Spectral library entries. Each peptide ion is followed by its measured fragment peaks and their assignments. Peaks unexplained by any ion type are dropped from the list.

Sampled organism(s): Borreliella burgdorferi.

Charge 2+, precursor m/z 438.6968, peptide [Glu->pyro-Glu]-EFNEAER
> 84.044;111 "a1"
> 87.055;150 "imm N"
> 102.055;125 "imm E"
> 112.087;48 "imm R-NH3"
> 120.081;999 "imm F"
> 158.092;76 "y1-NH3"
> 173.092;39 "EA-CO internal"
> 175.119;599 "y1"
> 183.076;38 "EA-H2O internal"
> 201.087;42 "EA internal"
> 216.098;43 "NE-CO internal"
> 226.082;107 "NE-H2O internal"
> 231.113;803 "a2"
> 244.093;103 "NE internal"
> 259.108;180 "b2"
> 286.151;123 "y2-H2O"
> 287.135;47 "y2-NH3"
> 304.162;379 "y2"
> 373.151;186 "b3"
> 375.199;575 "y3"
> 485.167;44 "b4-NH3"
> 486.231;216 "y4-H2O"
> 504.242;280 "y4"
> 601.259;181 "y5-NH3"
> 618.285;207 "y5"
Match confidence: 0.99

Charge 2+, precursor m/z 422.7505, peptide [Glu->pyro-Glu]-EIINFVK
> 84.045;53 "a1"
> 84.081;76 "imm K-NH3"
> 86.097;999 "imm L/I"
> 87.056;11 "imm N"
> 102.055;10 "imm E"
> 120.081;60 "imm F"
> 129.103;117 "y1-H2O"
> 130.087;150 "y1-NH3"
> 147.113;303 "y1"
> 197.129;556 "a2"
> 200.140;13 "IN-CO internal"
> 219.150;53 "FV-CO internal"
> 225.124;47 "b2"
> 228.135;193 "IN internal"
> 228.171;25 "y2-H2O"
> 234.124;127 "NF-CO internal"
> 246.182;230 "y2"
> 247.145;18 "FV internal"
> 262.119;184 "NF internal"
> 310.213;24 "a3"
> 310.693;13 "y5 2+"
> 338.208;46 "b3"
> 361.188;121 "NFV internal"
> 375.204;130 "INF internal"
> 393.251;172 "y3"
> 452.251;28 "b4"
> 474.273;15 "INFV internal"
> 490.267;140 "y4-NH3"
> 507.294;475 "y4"
> 599.320;42 "b5"
> 603.353;29 "y5-NH3"
> 620.378;215 "y5"
Match confidence: 0.99

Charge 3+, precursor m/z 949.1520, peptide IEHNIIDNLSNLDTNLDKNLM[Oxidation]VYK
> 110.071;633 "imm H"
> 129.102;999 "y1-H2O"
> 130.086;171 "y1-NH3"
> 136.076;321 "imm Y"
> 147.113;316 "y1"
> 310.177;595 "y2"
> 343.162;253 "IDN internal"
> 365.194;162 "HNI internal"
> 380.194;611 "b3"
> 409.245;194 "y3"
> 494.237;753 "b4"
> 579.326;205 "a5"
> 607.321;714 "b5"
> 719.409;176 "y6-CH4SO"
> 720.406;364 "b6"
> 783.407;203 "y6"
> 835.432;244 "b7"
> 911.503;240 "y7"
> 962.531;212 "y8-CH4SO"
> 1026.530;351 "y8"
> 1062.557;293 "b9"
> 1120.068;157 "y19 2+"
> 1253.647;210 "y10"
> 1290.702;196 "y11-CH4SO"
> 1354.702;211 "y11"
> 1405.732;278 "y12-CH4SO"
> 1469.730;263 "y12"
Match confidence: 0.99